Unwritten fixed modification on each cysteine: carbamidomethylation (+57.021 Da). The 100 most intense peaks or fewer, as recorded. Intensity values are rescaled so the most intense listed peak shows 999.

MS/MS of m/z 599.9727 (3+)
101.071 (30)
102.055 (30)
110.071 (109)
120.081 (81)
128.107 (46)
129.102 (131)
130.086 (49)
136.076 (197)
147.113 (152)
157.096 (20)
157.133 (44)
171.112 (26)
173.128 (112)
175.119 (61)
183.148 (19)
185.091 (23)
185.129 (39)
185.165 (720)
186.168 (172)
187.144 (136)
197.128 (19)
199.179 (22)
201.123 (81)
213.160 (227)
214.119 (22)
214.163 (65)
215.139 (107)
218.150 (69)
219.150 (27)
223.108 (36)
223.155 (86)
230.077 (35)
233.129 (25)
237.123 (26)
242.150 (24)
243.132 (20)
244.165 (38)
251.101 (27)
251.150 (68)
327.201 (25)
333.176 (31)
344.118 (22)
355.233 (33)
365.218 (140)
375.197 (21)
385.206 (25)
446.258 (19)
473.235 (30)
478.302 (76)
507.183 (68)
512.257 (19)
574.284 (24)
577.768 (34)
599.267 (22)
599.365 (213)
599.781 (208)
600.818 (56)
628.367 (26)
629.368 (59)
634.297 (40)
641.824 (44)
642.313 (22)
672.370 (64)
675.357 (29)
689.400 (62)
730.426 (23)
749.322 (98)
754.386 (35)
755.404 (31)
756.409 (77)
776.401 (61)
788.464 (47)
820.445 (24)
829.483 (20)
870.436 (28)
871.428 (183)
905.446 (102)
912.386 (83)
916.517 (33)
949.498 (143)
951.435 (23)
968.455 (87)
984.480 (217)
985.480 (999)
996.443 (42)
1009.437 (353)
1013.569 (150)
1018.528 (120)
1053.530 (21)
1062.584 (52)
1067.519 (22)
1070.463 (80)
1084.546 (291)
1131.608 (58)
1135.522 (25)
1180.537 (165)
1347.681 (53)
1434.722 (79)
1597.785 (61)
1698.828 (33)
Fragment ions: y1 +R = 175.12, y5 = 675.36, y6 +T = 776.40, y7 +E = 905.45, y8 +I = 1018.53, y9 +I = 1131.61, y11 +SE = 1347.68, y12 +S = 1434.72, y13 +Y = 1597.79, y14 +T = 1698.83, b2 +VT = 201.12, a2 = 173.13, imm E = 102.06, imm H = 110.07, imm Y = 136.08
Rank 1: VTYSSEIIETHVTYR
Reliability: 90%
Modified residues: none
Mass error: +1.0 ppm
Intensity explained: 14%
Bond coverage: 10 of 14
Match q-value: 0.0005
Residues the ladder does not order: S5-E6, H11-Y14
Probably mixed in: KIYVANVPYDMQAER (3+, m/z 599.64): y3 = 375.20, y5 = 634.30, b6 = 689.40, y6 = 749.32, b7 = 788.46, y7 = 912.39, y8 = 1009.44

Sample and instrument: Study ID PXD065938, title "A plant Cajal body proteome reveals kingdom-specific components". In terms of species, the sample is from Nicotiana benthamiana. Protease: trypsin. The peak lists were processed by MaxQuant, which moves fragments of known charge to their 1+ m/z.